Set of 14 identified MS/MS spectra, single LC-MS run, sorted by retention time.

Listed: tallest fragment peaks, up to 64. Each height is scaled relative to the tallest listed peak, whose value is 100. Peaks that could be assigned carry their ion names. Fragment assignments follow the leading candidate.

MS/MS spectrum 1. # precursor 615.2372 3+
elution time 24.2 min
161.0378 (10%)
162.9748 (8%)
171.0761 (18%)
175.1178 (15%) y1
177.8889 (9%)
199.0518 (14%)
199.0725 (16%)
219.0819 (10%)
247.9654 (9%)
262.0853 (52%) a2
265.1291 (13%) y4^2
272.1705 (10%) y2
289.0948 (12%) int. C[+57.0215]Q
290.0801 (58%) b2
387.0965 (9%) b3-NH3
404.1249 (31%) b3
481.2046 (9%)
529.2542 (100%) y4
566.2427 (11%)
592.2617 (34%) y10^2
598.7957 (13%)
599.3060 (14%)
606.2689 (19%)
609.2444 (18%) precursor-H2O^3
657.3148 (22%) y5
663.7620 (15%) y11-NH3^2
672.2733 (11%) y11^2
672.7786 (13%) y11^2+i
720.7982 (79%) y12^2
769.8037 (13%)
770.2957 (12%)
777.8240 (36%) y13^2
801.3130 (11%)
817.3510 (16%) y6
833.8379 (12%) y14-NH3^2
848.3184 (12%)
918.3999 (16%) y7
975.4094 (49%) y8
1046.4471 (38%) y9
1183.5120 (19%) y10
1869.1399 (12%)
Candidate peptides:
  C[+57.0215]ENPC[+57.0215]HAGTC[+57.0215]QPC[+57.0215]PR, probability 0.99
Modifications: carbamidomethylation on C1, carbamidomethylation on C5, carbamidomethylation on C10 and carbamidomethylation on C13; Theoretical neutral mass: 1842.7018 Da; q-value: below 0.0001

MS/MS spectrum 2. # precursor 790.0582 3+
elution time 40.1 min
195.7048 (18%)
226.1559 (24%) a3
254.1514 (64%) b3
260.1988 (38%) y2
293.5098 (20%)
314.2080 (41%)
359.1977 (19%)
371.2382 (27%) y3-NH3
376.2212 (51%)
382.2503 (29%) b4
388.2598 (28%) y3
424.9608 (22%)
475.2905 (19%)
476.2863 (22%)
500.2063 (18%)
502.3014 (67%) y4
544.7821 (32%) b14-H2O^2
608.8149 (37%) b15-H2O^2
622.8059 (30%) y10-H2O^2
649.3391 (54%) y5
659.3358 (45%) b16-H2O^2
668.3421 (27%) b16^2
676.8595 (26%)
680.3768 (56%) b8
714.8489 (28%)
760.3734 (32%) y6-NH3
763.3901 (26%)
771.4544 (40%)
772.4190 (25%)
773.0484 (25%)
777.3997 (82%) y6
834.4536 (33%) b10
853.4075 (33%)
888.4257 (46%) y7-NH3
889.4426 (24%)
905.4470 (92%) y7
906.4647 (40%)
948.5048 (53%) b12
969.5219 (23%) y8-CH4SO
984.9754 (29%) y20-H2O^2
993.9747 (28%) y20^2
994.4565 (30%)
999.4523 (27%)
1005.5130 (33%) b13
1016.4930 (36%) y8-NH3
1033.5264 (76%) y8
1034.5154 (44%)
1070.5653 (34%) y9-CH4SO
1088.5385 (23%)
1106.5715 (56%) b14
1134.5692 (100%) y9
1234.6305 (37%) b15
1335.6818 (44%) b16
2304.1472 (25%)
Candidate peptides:
  GPVKPSGGPGGGGTQTQQQM[+15.9949]NQLK, probability 0.99
Modifications: oxidation on M20; Theoretical neutral mass: 2367.1601 Da; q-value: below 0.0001; Taxon: Cricetulus griseus

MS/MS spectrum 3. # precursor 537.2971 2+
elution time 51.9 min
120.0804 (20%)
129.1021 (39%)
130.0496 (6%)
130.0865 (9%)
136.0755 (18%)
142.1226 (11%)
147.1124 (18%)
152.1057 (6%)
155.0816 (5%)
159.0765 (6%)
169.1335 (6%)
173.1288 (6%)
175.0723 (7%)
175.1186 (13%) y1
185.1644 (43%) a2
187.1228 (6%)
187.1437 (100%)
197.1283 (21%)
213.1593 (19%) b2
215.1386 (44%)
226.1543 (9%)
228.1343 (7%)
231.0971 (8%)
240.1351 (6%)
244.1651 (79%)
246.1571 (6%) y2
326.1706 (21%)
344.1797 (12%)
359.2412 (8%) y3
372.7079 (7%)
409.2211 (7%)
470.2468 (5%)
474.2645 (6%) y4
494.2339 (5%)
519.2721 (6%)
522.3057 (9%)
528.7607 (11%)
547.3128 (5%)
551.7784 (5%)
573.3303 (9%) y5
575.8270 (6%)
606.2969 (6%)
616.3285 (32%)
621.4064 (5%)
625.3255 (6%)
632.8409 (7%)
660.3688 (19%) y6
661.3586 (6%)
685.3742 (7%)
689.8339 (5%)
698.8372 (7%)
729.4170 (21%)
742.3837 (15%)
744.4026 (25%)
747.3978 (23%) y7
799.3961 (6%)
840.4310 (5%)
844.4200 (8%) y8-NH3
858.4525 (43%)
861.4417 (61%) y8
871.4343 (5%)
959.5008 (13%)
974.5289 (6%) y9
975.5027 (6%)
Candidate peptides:
  VLNSSVDLAR, probability 0.99
Modifications: none; Theoretical neutral mass: 1072.5877 Da; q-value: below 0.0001; Taxon: Cricetulus griseus
Apparently also in the isolation window: LTELGTVDPK [z=2] - y1 147.1124, b2 215.1386, y2 244.1651, b3 344.1797, y6 616.3285, y7 729.4170, y8 858.4525, y9 959.5008

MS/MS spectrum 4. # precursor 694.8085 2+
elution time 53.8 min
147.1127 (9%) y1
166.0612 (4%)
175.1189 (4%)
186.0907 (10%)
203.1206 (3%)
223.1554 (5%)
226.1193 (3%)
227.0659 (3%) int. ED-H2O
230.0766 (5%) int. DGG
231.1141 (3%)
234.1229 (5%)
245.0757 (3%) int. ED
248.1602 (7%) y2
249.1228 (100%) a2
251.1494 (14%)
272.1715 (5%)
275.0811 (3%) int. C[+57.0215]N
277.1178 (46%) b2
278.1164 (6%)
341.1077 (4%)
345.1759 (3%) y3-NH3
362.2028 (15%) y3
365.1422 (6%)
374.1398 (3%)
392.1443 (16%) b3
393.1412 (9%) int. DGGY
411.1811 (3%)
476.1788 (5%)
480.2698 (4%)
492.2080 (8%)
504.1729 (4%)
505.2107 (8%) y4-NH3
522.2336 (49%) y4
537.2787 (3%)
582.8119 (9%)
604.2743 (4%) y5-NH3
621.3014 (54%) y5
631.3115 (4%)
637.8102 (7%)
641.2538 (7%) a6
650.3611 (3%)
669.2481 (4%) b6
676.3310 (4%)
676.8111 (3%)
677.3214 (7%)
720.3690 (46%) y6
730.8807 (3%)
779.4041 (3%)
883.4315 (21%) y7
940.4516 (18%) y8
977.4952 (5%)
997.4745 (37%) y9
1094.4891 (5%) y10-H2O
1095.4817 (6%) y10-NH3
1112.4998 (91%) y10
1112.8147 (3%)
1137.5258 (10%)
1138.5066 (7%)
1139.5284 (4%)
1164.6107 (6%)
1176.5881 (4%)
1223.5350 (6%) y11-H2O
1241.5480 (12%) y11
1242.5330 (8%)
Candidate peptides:
  FEDGGYVVC[+57.0215]NTK, probability 0.99
Modifications: carbamidomethylation on C9; Theoretical neutral mass: 1387.6078 Da; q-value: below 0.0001

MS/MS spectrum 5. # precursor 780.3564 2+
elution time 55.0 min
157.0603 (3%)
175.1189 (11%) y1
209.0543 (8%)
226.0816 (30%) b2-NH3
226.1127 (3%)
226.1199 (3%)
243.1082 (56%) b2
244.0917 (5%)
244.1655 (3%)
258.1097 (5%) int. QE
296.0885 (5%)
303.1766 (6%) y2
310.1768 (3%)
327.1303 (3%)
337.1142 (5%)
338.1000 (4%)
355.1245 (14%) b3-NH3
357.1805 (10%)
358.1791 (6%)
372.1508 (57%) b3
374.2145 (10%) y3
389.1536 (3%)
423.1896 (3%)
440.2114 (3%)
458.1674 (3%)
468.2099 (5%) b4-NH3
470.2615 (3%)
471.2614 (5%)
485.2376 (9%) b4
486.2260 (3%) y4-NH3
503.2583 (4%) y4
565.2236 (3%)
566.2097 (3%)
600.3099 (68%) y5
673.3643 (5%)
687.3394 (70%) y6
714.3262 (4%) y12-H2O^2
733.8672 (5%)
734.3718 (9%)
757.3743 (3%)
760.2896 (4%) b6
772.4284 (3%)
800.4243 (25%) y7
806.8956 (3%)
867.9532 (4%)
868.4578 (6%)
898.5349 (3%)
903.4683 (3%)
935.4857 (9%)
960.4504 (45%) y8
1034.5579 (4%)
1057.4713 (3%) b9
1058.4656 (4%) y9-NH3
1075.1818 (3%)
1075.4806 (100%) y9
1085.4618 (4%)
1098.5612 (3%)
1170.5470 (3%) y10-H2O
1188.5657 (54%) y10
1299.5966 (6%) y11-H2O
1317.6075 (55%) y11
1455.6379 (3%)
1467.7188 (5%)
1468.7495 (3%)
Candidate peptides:
  NQEIDC[+57.0215]LSPEAQR, probability 0.99
Modifications: carbamidomethylation on C6; Theoretical neutral mass: 1558.7046 Da; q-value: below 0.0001; Taxon: Cricetulus griseus

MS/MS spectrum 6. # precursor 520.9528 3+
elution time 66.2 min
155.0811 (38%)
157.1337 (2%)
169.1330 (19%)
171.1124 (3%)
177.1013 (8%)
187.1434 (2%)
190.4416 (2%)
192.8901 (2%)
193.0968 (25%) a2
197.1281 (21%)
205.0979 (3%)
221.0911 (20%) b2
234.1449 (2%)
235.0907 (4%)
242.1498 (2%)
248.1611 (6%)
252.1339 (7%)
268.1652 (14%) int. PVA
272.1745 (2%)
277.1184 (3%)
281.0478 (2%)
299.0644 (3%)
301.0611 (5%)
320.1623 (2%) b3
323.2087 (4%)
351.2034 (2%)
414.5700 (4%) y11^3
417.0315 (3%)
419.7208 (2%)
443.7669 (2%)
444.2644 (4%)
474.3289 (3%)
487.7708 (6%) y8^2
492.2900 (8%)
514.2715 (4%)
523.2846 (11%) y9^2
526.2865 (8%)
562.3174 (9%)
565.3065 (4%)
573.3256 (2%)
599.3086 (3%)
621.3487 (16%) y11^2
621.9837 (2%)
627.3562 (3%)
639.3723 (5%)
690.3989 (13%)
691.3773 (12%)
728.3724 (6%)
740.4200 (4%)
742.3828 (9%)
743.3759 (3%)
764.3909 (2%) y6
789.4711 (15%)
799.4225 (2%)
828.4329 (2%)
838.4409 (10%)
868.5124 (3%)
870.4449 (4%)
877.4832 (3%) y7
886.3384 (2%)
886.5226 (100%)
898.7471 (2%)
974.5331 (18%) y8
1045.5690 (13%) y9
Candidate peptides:
  GYVPVAPIC[+57.0215]TDKIK, probability 0.90
Modifications: carbamidomethylation on C9; Theoretical neutral mass: 1559.8382 Da; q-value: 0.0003; Taxon: Cricetulus griseus

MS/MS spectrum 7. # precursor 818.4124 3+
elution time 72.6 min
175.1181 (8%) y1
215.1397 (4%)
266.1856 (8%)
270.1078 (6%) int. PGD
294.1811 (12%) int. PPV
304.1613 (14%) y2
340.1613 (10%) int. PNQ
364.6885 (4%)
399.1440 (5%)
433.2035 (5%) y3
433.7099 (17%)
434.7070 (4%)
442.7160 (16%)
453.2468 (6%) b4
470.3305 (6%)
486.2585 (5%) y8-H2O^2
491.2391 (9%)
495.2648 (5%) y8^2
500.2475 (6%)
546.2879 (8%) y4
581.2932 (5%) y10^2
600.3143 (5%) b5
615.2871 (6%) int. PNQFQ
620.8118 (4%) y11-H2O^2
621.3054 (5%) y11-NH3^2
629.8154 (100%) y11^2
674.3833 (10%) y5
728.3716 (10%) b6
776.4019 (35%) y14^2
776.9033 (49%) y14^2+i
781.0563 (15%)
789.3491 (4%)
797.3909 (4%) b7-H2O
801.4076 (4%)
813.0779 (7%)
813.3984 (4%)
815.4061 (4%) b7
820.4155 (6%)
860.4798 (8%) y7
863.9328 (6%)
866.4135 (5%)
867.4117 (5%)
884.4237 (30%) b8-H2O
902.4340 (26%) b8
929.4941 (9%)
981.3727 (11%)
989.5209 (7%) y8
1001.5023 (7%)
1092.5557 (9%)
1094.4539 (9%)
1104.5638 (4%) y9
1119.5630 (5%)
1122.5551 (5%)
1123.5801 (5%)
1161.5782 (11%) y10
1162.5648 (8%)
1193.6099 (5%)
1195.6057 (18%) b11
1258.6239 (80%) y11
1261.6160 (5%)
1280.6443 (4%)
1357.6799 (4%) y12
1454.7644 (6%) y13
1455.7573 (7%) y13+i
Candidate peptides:
  IPNQFQSSPPVPGDESVKIEER, probability 0.98
Modifications: none; Theoretical neutral mass: 2452.2234 Da; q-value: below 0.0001; Taxon: Cricetulus griseus

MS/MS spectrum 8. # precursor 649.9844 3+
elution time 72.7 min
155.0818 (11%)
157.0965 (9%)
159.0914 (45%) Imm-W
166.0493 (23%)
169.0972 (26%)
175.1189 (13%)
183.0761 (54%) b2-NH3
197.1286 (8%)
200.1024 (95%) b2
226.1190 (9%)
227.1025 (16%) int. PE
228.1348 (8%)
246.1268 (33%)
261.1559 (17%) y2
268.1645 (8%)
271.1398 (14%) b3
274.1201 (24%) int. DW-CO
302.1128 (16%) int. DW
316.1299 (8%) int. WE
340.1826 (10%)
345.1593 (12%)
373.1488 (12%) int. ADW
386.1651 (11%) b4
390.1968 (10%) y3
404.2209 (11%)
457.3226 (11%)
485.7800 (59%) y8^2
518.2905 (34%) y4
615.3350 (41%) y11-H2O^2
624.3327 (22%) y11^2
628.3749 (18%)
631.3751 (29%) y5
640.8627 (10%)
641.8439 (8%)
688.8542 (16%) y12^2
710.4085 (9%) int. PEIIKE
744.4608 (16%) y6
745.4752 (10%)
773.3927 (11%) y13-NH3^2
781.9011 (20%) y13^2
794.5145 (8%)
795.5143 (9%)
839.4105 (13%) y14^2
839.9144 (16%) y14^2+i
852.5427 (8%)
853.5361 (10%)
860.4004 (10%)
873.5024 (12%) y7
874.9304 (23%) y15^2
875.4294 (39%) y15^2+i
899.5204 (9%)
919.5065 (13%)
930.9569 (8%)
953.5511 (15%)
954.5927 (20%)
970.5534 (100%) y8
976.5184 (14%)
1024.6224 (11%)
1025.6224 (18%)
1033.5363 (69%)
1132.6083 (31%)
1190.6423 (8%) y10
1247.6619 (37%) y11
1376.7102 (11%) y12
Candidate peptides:
  AQADWEGGYPEIIKENK, probability 0.99
Modifications: none; Theoretical neutral mass: 1946.9374 Da; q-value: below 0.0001; Taxon: Cricetulus griseus

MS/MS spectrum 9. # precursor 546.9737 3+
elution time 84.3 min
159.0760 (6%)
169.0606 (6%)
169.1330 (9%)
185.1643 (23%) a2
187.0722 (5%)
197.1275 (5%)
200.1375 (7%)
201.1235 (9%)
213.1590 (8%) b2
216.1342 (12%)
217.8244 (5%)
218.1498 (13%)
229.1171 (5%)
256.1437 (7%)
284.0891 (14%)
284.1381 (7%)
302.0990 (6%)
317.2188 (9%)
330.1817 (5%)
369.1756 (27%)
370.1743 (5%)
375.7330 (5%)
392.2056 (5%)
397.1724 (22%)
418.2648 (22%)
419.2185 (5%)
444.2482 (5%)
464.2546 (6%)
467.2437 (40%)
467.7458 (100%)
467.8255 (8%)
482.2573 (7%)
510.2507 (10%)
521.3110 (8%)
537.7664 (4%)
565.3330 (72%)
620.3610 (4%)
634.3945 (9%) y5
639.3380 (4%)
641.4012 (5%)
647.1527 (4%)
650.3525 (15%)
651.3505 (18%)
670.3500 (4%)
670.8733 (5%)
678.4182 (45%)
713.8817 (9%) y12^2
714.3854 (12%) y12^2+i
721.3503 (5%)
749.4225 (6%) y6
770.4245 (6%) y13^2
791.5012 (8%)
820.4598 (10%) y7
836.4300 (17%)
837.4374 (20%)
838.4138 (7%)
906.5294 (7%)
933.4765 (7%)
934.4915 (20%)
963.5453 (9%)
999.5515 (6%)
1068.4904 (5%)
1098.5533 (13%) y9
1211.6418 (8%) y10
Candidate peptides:
  VISKLDYADFQIVK, probability 0.90
Modifications: none; Theoretical neutral mass: 1637.9029 Da; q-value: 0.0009

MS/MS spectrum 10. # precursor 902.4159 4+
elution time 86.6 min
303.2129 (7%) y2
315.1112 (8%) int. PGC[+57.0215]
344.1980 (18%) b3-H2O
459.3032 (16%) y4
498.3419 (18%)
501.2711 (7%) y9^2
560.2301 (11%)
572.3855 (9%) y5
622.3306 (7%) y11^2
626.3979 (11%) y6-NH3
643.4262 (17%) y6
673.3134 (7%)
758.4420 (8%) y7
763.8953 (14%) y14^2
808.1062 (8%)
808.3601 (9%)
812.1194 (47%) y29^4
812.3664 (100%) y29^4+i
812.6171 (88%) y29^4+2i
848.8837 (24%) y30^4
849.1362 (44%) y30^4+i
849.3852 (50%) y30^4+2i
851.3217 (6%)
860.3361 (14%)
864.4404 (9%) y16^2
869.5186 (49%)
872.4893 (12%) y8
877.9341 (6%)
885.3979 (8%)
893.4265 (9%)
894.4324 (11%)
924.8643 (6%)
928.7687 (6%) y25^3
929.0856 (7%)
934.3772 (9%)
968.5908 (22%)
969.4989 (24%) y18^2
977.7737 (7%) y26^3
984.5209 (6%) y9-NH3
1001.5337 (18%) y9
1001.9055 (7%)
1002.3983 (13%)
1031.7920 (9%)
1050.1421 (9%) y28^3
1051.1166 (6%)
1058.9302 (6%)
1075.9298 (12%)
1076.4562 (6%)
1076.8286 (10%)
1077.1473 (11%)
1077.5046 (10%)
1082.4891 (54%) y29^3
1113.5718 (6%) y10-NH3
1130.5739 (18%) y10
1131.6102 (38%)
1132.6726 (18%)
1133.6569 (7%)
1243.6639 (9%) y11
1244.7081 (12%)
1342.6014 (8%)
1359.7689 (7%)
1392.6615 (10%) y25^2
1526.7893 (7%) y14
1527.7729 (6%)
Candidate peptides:
  ITFPGC[+57.0215]FTNSC[+57.0215]C[+57.0215]SHPLSNPGELEENDAIGVKR, probability 0.99
Modifications: carbamidomethylation on C6, carbamidomethylation on C11 and carbamidomethylation on C12; Theoretical neutral mass: 3605.6337 Da; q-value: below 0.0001; Taxon: Cricetulus griseus

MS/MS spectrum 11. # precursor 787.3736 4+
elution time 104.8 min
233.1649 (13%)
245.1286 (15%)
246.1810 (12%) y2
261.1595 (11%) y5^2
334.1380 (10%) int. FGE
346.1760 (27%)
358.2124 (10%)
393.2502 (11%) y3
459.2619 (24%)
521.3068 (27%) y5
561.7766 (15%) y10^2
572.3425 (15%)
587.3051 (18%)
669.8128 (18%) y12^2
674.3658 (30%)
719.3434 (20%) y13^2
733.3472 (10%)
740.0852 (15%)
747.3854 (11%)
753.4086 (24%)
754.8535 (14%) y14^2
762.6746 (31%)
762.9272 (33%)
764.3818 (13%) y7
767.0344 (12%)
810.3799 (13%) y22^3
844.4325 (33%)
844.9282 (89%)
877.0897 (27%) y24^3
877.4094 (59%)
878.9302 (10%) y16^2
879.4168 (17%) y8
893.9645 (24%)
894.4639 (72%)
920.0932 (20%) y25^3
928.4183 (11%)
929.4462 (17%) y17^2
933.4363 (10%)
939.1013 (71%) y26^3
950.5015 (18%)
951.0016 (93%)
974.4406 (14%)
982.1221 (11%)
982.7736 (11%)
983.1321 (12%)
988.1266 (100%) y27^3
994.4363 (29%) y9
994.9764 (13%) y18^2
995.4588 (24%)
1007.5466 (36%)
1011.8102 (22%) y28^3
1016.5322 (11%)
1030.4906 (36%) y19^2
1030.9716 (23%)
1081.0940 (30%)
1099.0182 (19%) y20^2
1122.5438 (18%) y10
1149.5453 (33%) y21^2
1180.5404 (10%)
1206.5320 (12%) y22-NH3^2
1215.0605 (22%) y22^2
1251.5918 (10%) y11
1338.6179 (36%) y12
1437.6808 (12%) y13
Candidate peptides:
  LAFGESLMTHAMTFTAVSEKDDQDGAFVK, probability 0.99
Modifications: none; Theoretical neutral mass: 3145.4736 Da; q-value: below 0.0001

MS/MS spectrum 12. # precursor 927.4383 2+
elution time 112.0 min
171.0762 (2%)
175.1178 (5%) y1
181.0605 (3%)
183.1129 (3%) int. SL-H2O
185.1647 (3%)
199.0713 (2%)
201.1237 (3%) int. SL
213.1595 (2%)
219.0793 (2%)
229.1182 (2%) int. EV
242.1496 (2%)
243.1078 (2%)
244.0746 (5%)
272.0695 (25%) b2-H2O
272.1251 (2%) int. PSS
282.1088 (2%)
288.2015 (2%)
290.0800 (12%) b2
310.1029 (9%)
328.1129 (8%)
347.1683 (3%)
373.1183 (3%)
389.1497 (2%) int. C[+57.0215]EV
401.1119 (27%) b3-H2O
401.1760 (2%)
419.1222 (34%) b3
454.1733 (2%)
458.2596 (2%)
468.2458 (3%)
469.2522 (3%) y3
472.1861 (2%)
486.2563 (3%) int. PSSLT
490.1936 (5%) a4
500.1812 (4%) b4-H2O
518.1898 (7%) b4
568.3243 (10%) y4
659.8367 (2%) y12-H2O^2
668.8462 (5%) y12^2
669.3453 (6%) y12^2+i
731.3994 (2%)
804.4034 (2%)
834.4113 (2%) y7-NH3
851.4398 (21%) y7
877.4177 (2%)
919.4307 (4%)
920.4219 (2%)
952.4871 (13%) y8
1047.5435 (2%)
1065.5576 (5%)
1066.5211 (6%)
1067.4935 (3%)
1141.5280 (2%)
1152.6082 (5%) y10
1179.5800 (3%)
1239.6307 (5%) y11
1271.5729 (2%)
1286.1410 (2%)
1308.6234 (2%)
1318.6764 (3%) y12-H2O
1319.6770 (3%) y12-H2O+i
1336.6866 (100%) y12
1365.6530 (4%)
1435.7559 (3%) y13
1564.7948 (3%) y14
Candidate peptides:
  EC[+57.0215]EVPSSLTPADVFFR, probability 0.99
Modifications: carbamidomethylation on C2; Theoretical neutral mass: 1852.8666 Da; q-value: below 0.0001; Taxon: Cricetulus griseus

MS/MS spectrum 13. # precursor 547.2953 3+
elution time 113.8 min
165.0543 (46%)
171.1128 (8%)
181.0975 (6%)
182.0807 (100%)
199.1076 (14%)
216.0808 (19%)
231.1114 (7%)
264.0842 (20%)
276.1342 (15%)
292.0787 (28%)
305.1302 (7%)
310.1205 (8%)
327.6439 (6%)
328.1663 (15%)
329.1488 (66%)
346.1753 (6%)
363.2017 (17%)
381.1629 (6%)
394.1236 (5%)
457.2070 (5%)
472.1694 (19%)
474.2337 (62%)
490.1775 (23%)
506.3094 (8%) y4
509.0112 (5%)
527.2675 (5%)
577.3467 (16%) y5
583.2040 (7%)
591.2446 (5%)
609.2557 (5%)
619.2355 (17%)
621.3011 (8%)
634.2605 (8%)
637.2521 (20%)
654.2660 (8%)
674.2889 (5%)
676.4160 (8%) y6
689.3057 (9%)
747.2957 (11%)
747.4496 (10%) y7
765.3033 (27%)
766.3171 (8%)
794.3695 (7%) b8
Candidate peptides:
  LDQPDPGAVAVAAIFR, probability 0.90
Modifications: none; Theoretical neutral mass: 1638.8730 Da; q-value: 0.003

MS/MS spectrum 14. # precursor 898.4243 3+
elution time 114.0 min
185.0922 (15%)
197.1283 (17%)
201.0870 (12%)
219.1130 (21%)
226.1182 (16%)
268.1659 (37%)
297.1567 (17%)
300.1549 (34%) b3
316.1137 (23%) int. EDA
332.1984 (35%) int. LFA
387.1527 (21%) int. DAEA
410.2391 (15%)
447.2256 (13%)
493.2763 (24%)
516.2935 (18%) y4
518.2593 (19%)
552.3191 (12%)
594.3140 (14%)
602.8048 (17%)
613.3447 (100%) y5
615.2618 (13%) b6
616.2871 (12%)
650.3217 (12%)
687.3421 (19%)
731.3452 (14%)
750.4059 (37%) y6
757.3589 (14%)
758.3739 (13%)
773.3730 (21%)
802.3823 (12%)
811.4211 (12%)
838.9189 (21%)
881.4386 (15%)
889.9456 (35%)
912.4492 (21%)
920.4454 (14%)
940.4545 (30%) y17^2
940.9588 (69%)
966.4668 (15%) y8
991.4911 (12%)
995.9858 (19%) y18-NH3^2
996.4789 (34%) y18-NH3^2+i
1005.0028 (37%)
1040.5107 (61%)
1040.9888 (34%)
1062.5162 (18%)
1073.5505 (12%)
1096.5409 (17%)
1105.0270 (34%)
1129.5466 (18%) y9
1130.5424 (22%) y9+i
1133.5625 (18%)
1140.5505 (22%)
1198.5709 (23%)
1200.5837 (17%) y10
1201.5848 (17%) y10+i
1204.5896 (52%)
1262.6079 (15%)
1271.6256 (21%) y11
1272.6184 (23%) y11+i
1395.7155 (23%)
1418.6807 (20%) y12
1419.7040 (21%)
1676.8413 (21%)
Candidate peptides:
  AVEDAEAQGFSGLFAAYTDHPPPFR, probability 0.90
Modifications: none; Theoretical neutral mass: 2692.2558 Da; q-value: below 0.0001; Taxon: Cricetulus griseus

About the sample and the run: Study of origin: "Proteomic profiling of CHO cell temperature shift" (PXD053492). Source species: Cricetulus griseus. The protease here was trypsin. The instrument in this experiment was Orbitrap Eclipse; ions were fragmented by HCD.